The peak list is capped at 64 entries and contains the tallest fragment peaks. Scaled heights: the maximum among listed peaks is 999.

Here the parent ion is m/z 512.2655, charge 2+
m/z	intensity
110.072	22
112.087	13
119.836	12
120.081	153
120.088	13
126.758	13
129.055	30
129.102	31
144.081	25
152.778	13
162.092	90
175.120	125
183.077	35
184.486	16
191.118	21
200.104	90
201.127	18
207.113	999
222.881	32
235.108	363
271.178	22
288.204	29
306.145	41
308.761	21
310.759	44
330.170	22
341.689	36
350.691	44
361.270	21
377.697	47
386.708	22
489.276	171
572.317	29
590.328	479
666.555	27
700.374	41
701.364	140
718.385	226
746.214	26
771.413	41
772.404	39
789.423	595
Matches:
* SFAQTSNLR (prob. 99%)
Precursor mass error: +1.9 ppm
Matched intensity: 85%
Bond coverage: 6 of 8
Taxon: Homo sapiens
Observed mass: 1022.516 Da
Interpreted peaks:
175.120	y1
288.204	y2
489.276	y4
590.328	y5
718.385	y6
789.423	y7
235.108	b2
306.145	b3
271.178	y2-NH3
572.317	y5-H2O
700.374	y6-H2O
701.364	y6-NH3
350.691	y6-H2O 2+
771.413	y7-H2O
772.404	y7-NH3
207.113	a2
200.104	int(AQ)
112.087	imm(R-NH3)
120.081	imm(F)

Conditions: The biological source of the sample is Homo sapiens. Protease used: trypsin. Method used for fragmentation: HCD.